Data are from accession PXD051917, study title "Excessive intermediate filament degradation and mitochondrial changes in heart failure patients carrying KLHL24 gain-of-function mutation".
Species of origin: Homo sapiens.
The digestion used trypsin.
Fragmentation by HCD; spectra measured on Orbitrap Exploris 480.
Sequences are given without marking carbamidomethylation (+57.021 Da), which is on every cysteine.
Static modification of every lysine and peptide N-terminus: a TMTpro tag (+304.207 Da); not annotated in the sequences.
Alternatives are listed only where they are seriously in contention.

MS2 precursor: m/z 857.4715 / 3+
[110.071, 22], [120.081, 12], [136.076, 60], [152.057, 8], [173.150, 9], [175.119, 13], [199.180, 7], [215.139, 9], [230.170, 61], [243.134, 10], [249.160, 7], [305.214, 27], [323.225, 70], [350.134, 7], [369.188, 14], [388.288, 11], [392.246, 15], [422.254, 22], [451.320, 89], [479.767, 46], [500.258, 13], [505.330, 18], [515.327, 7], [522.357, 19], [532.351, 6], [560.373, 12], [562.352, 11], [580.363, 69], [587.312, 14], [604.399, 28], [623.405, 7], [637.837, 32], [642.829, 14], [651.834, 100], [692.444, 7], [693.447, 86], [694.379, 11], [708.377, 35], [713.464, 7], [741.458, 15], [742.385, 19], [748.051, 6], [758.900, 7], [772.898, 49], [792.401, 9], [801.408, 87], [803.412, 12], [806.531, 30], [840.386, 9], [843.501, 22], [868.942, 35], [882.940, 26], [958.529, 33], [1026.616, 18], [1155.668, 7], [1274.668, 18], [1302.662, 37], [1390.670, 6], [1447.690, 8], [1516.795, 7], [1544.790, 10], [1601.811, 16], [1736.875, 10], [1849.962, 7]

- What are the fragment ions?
  b10^2+ at 651.83 | y1 at 451.32 | b13^2+ at 801.41 | y3 at 693.45 | y2 at 580.36 | imm. Y at 136.08 | b12^2+ at 772.90 | b6^2+ at 479.77 | b10 at 1302.66 | b11^2+ at 708.38 | b6 at 958.53 | y4 at 806.53 | tag ion at 305.21 | b14^2+ at 882.94 | b5^2+ at 422.25 | b5 at 843.50 | y6 at 1026.62 | a10 at 1274.67 | b13 at 1601.81 | b10-H2O^2+ at 642.83 | b9^2+ at 587.31 | y2-H2O at 562.35 | EI internal at 243.13 | b12 at 1544.79 | EI-CO internal at 215.14 | b13-H2O^2+ at 792.40 | a12 at 1516.80 | y7 at 1155.67 | EGY internal at 350.13 | b2-NH3 at 515.33 | b2 at 532.35

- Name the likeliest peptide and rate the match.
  {"ARPVDDGGTEIEGYILEK": "almost certain, 99%"}